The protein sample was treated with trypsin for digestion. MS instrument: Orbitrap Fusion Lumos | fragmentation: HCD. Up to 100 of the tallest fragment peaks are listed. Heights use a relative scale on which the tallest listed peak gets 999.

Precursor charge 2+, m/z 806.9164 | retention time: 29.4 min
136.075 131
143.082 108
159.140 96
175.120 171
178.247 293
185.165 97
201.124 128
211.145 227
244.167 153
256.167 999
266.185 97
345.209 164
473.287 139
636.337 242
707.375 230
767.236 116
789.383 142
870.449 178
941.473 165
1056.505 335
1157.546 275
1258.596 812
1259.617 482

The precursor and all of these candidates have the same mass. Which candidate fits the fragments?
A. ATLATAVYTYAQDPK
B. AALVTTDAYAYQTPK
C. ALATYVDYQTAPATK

Answer: B
Count of matched b and y ions: 1 for A, 11 for B and 1 for C.

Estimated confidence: 99%
Peak labels: [(136.08, "imm. Y"), (143.08, "b2"), (201.12, "int. VT"), (244.17, "y2"), (256.17, "b3"), (345.21, "y3"), (636.34, "y5"), (707.38, "y6"), (870.45, "y7"), (941.47, "y8"), (1056.51, "y9"), (1157.55, "y10"), (1258.60, "y11")]